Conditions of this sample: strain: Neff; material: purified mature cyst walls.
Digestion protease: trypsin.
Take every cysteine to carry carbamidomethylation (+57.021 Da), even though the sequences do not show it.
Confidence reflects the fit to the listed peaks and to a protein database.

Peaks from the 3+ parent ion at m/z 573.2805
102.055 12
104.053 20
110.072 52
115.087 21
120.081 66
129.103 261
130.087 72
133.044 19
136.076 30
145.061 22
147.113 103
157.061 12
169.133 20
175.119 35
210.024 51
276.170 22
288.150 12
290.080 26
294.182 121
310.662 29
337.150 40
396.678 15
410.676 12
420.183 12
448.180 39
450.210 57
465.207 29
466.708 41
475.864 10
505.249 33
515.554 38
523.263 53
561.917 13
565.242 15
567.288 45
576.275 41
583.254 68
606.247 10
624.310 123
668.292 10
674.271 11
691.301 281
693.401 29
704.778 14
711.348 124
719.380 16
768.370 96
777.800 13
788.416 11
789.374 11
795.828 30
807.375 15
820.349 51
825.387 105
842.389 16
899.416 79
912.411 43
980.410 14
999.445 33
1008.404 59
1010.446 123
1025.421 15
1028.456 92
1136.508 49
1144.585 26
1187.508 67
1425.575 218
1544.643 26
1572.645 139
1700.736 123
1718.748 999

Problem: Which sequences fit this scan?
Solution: VQHSAPVSSGGSGGYATR (confidence 99%)

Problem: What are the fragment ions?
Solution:
y1: 175.119
y2: 276.170
y5: 567.288
y6: 624.310
y7: 711.348
y8: 768.370
y9: 825.387
y10: 912.411
y11: 999.445
b5: 523.263
b6++: 310.662
b7: 719.380
b13++: 576.275
y9-H2O: 807.375
b5-H2O: 505.249
b8-H2O: 788.416
imm(H): 110.072
imm(Y): 136.076

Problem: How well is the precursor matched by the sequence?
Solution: Referenced to the computed m/z of 573.2799, the error is +1.0 ppm.

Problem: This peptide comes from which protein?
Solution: Cysteine-rich protein 1 (ACA1_376720, L8HHL9), residues 83 to 100.

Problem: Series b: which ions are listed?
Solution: b5, b6, b7 and b13.

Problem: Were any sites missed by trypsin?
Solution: Missed cleavages: none.